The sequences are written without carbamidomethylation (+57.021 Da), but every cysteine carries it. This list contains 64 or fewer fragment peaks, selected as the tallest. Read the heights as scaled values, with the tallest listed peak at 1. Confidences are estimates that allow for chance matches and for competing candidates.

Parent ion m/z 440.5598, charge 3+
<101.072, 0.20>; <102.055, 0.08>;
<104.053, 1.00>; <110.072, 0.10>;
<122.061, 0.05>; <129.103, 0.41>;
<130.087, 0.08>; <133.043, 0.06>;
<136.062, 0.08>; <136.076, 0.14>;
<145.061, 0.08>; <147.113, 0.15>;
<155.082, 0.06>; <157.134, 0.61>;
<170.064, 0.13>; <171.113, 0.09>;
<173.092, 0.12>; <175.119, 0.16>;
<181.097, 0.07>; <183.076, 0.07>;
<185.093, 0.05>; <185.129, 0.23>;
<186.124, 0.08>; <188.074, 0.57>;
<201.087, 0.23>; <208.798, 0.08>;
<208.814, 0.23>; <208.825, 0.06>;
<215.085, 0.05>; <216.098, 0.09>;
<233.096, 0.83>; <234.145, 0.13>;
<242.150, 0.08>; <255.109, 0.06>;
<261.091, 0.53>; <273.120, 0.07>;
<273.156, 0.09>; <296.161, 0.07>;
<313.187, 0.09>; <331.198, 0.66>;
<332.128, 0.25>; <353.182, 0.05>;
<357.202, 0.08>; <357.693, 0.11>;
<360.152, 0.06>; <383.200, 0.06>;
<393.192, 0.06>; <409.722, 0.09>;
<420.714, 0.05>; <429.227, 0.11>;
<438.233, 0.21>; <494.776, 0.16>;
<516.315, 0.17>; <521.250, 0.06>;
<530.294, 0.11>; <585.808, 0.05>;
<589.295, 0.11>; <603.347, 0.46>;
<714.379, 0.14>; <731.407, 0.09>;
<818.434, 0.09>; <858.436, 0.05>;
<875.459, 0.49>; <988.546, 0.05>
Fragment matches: 147.113 = y1 +K; 234.145 = y2 +S; 331.198 = y3 +P; 516.315 = y5 +GK; 603.347 = y6 +S; 731.407 = y7 +Q; 818.434 = y8 +S; 409.722 = y8++; 875.459 = y9 +G; 438.233 = y9++; 988.546 = y10 +L; 494.776 = y10++; 530.294 = y11++ +A; 261.091 = b2 +ME; 332.128 = b3 +A; 129.103 = y1-H2O; 130.087 = y1-NH3; 313.187 = y3-H2O; 714.379 = y7-NH3; 357.202 = y7-H2O++; 357.693 = y7-NH3++; 858.436 = y9-NH3; 429.227 = y9-H2O++; 585.808 = y12-H2O++; 233.096 = a2; 145.061 = int GS; 157.134 = int AL-CO; 171.113 = int LG; 173.092 = int EA-CO; 183.076 = int EA-H2O; 185.093 = int PS; 185.129 = int AL; 186.124 = int GK; 201.087 = int EA; 216.098 = int SQ; 242.150 = int ALG; 255.109 = int GSQ-H2O; 273.120 = int GSQ; 273.156 = int SGK; 360.152 = int GSQS; 101.072 = immonium Q; 102.055 = immonium E; 104.053 = immonium M
Top candidate: MEALGSQSGKPSK - almost certain, 99%
PTMs: none
Chemical formula: C54H94N16O20S
Theoretical neutral mass: 1318.6551 Da
Error: +1.9 ppm
Matched intensity: 79%
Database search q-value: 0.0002
Residues the ladder does not order: M1-E2, G9-K10

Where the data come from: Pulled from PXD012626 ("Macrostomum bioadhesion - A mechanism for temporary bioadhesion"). The sample under study is from Macrostomum lignano. Conditions of this sample: strain: DV1; material: tail tissue; extract: deglycosylated. Protease for the digest: trypsin. Setup: Q Exactive, HCD.